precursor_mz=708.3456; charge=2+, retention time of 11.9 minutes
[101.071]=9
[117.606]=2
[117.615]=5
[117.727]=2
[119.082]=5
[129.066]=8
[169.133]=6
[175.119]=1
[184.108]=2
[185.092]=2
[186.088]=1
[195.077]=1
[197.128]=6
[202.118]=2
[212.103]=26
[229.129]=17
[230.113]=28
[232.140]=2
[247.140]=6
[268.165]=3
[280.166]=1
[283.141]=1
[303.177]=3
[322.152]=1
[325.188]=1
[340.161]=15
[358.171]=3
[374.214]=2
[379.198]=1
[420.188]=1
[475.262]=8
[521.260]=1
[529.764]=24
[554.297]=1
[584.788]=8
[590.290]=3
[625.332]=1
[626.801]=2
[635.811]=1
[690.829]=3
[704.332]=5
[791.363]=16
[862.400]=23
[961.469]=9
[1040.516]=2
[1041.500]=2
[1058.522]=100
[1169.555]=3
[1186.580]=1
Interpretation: GATQPVASNDTAAGR (prob. 0.99)
Mods: none | Calculated mass: 1414.6801 Da | Precursor mass error: -2.4 ppm | Matched intensity: 85% | Backbone bonds with an ion: 13 of 14 | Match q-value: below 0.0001 | Protein: OmpA/MotB domain protein (Pden_2875, A1B615) | Location: 187-201 | Observed mass: 1414.677 Da
Peak identities: 175.119 y1, 232.140 y2, 303.177 y3, 374.214 y4, 475.262 y5, 590.290 y6, 704.332 y7, 791.363 y8, 862.400 y9, 961.469 y10, 1058.522 y11, 529.764 y11++, 1186.580 y12, 129.066 b2, 230.113 b3, 358.171 b4, 554.297 b6, 625.332 b7, 1040.516 y11-H2O, 1041.500 y11-NH3, 1169.555 y12-NH3, 584.788 y12-H2O++, 212.103 b3-H2O, 340.161 b4-H2O, 101.071 a2, 202.118 a3, 169.133 internal-PV-CO, 197.128 internal-PV, 268.165 internal-PVA, 325.188 internal-QPV

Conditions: Material from Paracoccus denitrificans SD1 was analysed. Experimental condition: material: cells. The proteins had been digested by trypsin. Instrument and fragmentation method: Orbitrap Exploris 480, HCD.